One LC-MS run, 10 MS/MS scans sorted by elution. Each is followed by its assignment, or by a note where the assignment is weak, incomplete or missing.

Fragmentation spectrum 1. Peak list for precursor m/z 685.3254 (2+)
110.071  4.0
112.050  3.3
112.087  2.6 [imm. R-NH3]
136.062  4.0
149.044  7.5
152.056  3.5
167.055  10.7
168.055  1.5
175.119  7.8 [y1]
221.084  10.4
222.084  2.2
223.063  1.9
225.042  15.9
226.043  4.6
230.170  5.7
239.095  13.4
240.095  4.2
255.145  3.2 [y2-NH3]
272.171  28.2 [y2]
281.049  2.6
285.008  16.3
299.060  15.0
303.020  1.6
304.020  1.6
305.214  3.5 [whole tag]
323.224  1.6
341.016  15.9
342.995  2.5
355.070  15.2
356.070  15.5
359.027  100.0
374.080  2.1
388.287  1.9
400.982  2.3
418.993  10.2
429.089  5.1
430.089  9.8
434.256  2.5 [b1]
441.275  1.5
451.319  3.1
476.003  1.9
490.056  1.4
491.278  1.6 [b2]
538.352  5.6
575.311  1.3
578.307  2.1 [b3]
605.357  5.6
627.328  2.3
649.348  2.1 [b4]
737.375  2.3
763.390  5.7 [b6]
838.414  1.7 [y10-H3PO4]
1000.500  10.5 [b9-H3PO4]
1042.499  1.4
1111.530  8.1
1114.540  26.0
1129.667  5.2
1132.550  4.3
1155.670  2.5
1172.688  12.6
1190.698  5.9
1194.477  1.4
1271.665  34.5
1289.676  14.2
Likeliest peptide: (tmtpro)-EGSAGGPGT(ph)PR
Confidence: fairly confident, 90%
Molecular formula: C47[13C]7H90N15[15N]2O22P
Matched intensity: 14%
From protein: Smoothelin (Smtn, Q921U8)
Protein's organism: Mus musculus

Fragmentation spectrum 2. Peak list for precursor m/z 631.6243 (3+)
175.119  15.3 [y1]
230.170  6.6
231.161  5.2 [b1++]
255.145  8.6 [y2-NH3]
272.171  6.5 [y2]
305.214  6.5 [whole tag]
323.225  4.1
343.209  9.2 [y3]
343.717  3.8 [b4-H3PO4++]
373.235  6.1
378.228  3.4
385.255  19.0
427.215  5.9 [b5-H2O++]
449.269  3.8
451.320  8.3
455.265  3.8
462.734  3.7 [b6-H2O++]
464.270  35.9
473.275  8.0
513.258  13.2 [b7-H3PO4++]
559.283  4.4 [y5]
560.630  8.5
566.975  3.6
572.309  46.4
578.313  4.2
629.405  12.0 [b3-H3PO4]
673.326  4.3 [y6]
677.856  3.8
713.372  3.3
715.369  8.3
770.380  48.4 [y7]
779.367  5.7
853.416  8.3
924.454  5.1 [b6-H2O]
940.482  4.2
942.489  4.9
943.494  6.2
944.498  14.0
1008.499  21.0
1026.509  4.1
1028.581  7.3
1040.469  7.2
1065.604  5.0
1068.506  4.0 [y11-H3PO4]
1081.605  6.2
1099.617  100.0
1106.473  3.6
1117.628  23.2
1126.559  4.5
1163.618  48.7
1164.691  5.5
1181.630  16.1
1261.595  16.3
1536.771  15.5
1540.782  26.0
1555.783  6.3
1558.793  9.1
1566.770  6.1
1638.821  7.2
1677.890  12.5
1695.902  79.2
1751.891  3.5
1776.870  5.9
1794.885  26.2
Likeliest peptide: (tmtpro)-RVS(ph)GSAT(ph)PNSEAPR
Confidence: fairly confident, 90%
Alternatives: (tmtpro)-RVS(ph)GS(ph)ATPNSEAPR, doubtful, 10%
Molecular formula: C65[13C]7H124N22[15N]2O31P2
Matched intensity: 19%
From protein: ATP-dependent RNA helicase DDX51 (Ddx51, Q6P9R1)
Protein's organism: Mus musculus

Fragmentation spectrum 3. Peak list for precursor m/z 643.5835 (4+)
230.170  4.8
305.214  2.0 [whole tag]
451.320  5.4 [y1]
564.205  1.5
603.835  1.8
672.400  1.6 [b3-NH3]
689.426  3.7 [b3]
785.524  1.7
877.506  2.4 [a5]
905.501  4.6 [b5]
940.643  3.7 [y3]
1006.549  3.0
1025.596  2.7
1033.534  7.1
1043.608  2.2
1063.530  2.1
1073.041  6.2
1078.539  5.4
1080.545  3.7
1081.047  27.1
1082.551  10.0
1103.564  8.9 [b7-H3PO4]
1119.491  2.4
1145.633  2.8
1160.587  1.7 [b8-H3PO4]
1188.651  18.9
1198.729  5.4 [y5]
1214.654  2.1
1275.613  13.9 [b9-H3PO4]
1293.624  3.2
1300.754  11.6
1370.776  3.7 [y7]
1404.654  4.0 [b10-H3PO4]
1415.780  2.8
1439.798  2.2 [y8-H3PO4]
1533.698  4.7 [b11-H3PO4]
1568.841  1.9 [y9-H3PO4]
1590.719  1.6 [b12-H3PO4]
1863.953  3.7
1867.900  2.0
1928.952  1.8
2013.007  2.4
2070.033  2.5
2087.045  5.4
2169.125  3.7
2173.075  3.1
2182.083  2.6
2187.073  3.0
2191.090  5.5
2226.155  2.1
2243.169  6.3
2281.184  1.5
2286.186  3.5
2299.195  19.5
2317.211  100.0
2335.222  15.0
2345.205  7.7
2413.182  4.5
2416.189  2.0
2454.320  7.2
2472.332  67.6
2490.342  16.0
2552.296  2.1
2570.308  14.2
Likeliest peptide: (tmtpro)-RVESEES(ph)GDEEGK(tmtpro)K(tmtpro)
Confidence: fairly confident, 90%
Molecular formula: C86[13C]21H179N22[15N]6O41P
Matched intensity: 14%
From protein: Protein phosphatase 1 regulatory subunit 7 (Ppp1r7, Q3UM45)
Protein's organism: Mus musculus

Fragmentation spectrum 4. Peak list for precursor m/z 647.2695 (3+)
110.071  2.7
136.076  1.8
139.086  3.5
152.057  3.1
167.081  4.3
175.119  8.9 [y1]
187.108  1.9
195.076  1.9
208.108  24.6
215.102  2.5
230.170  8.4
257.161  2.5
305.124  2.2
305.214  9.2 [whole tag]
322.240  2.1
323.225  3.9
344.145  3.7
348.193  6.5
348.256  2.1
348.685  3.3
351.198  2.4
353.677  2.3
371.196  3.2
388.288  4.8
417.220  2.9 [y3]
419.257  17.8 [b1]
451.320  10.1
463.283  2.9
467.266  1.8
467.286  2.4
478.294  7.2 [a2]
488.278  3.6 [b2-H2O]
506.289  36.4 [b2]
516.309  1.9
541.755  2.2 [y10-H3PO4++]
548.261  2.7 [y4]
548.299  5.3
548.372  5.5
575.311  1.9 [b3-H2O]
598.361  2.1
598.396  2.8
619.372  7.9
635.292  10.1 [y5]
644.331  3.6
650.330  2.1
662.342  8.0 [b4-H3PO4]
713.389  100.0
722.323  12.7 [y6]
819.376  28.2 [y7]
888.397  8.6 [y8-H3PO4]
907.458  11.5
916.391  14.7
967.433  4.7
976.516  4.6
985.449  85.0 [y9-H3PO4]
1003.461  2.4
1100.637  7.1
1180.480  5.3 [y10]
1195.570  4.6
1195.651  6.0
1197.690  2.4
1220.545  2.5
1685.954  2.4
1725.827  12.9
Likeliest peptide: (tmtpro)-NSSS(ph)PPS(ph)PSSMNQR
Confidence: fairly confident, 85%
Alternatives: (tmtpro)-NSS(ph)SPPS(ph)PSSMNQR, doubtful, 10%
Molecular formula: C65[13C]7H121N21[15N]2O33P2S
Matched intensity: 44%
From protein: Interferon regulatory factor 2-binding protein 2 (Irf2bp2, E9Q1P8)
Protein's organism: Mus musculus

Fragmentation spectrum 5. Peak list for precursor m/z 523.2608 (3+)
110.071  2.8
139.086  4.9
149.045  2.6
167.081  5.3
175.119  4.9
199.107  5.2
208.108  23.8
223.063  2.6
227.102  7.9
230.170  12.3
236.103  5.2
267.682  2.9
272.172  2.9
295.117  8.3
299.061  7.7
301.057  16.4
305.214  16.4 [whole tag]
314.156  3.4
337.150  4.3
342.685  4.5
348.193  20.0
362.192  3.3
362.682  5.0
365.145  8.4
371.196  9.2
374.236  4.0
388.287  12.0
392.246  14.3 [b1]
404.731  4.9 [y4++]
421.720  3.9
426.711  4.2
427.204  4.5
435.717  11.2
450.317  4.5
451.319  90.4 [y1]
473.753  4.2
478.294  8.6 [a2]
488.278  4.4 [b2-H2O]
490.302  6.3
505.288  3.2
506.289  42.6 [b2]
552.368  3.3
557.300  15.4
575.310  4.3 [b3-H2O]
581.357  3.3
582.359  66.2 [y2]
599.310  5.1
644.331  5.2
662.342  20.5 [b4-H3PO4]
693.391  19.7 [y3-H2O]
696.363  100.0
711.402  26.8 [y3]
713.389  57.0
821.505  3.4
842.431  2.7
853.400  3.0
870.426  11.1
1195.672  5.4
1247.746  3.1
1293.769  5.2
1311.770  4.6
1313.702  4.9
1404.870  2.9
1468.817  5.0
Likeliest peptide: (tmtpro)-SNSS(ph)PEMK(tmtpro)
Confidence: leaning, 65%
Alternatives: (tmtpro)-SNS(ph)SPEMK(tmtpro), doubtful, 35%
From protein: Serine/arginine repetitive matrix protein 2 (Srrm2, Q8BTI8)
Protein's organism: Mus musculus

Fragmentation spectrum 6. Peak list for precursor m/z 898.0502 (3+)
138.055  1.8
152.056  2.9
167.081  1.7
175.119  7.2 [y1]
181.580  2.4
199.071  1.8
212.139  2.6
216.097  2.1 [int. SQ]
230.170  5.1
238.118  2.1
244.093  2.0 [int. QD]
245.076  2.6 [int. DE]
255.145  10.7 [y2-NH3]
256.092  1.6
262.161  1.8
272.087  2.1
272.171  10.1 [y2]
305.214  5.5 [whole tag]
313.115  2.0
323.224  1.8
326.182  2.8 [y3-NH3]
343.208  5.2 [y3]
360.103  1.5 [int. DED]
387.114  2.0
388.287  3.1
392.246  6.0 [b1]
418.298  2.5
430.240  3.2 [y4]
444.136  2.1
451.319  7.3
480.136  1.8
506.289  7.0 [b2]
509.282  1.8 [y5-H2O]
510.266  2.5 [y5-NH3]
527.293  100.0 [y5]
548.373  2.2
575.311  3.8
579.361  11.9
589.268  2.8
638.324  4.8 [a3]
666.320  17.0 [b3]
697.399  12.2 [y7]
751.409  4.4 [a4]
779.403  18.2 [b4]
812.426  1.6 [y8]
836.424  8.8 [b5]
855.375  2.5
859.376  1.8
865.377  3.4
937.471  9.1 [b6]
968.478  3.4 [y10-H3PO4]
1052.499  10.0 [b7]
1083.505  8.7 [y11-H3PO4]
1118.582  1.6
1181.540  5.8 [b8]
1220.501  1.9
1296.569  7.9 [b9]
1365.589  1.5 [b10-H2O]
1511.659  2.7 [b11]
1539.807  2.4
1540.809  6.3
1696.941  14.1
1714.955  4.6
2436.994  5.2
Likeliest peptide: (tmtpro)-SNC(cam)LGTDEDSQDS(ph)SDGIPSAPR
Confidence: tentative, 55%
Alternatives: (tmtpro)-SNC(cam)LGTDEDSQDSS(ph)DGIPSAPR, tentative, 40%
From protein: Histone acetyltransferase KAT5 (Kat5, Q8CHK4)
Protein's organism: Mus musculus

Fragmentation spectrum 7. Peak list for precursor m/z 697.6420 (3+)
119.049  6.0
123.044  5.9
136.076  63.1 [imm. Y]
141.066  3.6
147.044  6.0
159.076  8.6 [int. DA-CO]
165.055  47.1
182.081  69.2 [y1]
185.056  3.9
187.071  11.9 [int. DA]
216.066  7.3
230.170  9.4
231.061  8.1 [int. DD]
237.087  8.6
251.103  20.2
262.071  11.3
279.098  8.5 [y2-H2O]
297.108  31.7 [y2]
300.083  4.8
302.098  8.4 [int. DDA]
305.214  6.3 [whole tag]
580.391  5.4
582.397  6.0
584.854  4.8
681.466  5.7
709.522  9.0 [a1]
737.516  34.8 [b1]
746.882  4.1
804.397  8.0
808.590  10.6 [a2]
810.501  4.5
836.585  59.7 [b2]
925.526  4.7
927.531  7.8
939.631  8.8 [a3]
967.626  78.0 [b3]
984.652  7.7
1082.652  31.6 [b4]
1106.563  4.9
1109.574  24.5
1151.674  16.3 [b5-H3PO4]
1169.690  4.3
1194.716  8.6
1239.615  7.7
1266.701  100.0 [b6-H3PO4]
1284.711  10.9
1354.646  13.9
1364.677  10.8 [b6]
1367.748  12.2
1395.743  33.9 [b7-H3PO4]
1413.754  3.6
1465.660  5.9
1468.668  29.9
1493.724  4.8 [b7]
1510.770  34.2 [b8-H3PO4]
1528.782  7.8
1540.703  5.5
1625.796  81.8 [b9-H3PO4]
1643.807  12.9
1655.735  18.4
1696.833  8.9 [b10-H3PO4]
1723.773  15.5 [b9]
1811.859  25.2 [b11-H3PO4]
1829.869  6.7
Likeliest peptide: (tmtpro)-K(tmtpro)VMDS(ph)DEDDADY
Confidence: confident, 99%
Molecular formula: C72[13C]14H134N15[15N]4O36PS
Matched intensity: 68%
From protein: Programmed cell death protein 5 (Pdcd5, P56812)
Protein's organism: Mus musculus

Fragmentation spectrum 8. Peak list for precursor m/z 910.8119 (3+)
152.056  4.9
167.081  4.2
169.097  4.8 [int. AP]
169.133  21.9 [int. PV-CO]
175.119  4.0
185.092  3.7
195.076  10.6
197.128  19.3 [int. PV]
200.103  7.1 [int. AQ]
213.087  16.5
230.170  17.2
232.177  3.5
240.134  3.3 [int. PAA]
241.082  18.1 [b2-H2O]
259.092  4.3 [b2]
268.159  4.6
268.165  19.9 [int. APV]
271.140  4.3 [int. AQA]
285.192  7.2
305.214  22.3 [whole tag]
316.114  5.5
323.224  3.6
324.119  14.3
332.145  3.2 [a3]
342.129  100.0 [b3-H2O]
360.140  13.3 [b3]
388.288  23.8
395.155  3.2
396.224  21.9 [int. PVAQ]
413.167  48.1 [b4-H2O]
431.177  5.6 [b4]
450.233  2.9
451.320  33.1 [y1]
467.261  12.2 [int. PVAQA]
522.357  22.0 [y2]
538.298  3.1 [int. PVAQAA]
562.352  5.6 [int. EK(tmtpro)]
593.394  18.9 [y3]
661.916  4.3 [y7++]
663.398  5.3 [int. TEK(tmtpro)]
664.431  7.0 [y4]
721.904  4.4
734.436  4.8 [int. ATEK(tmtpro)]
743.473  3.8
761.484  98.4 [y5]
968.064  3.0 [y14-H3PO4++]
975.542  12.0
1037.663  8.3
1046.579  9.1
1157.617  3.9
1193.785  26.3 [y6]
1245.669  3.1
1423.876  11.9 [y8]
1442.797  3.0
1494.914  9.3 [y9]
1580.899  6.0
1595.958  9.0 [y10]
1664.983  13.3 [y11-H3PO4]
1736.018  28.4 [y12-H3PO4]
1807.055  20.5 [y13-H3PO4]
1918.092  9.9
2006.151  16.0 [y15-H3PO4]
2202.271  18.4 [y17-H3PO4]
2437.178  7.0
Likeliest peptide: (ac)-SETAPVAQAAS(ph)TATEK(tmtpro)PAAAK(tmtpro)
Confidence: fairly confident, 90%
Alternatives: (ac)-SETAPVAQAAST(ph)ATEK(tmtpro)PAAAK(tmtpro), doubtful, 10%
Molecular formula: C102[13C]14H195N26[15N]4O42P
Matched intensity: 77%
From protein: Histone H1.1 (H1-1, P43275)
Protein's organism: Mus musculus

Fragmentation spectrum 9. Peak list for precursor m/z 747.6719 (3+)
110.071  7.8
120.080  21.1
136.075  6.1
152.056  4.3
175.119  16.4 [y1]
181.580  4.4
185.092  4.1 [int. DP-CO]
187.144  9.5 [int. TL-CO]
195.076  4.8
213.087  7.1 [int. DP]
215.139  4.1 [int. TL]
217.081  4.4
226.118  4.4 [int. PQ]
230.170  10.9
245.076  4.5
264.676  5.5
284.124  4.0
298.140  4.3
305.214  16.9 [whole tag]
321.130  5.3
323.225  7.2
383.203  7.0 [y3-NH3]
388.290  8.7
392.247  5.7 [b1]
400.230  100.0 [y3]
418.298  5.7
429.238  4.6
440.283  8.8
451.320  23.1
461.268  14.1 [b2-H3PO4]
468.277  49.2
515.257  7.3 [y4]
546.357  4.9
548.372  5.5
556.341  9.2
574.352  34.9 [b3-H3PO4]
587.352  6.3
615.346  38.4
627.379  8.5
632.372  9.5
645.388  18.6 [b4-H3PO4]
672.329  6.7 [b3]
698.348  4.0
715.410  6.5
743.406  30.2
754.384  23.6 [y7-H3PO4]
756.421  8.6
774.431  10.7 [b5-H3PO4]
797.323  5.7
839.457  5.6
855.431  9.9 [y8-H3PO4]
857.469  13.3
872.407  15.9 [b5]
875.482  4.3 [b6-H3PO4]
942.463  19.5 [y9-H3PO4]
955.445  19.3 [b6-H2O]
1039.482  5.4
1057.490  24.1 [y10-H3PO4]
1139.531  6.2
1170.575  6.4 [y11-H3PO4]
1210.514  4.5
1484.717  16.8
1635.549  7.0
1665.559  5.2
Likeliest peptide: (tmtpro)-SS(ph)LAETLDSTGS(ph)LDPQR
Confidence: leaning, 80%
Alternatives: (tmtpro)-SS(ph)LAETLDST(ph)GSLDPQR, doubtful, 10%
From protein: Solute carrier family 23 member 2 (Slc23a2, Q9EPR4)
Protein's organism: Mus musculus

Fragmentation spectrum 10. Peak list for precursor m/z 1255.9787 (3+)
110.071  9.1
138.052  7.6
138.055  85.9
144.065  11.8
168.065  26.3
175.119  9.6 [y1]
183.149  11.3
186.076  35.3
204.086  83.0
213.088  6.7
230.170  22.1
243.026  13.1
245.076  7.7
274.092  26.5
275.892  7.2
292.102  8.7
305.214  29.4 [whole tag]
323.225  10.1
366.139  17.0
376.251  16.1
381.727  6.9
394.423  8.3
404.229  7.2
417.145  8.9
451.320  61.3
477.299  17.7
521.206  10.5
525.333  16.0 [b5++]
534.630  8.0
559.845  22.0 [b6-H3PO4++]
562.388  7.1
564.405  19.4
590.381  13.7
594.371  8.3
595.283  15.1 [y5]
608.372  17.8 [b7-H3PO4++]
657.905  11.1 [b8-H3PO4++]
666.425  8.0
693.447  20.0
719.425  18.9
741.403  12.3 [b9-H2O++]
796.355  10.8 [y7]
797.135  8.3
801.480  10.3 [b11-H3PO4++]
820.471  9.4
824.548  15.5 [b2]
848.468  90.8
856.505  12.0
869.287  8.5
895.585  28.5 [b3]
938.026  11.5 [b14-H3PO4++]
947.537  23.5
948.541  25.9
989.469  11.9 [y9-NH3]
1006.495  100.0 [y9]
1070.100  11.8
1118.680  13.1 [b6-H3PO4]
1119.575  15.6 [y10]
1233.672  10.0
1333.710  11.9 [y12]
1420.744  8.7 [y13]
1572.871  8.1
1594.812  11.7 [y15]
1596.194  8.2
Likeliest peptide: (tmtpro)-SK(tmtpro)APGS(ph)PVSSLSADQASSSTLLPLNSGEFSR
Confidence: confident, 99%
Molecular formula: C146[13C]14H264N39[15N]4O58P
Matched intensity: 31%
From protein: Tether containing UBX domain for GLUT4 (Aspscr1, Q8VBT9)
Protein's organism: Mus musculus

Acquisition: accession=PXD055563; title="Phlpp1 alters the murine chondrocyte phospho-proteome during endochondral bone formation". The biological material was derived from Mus musculus. The proteins had been digested by trypsin. Instrument = Orbitrap Fusion Lumos.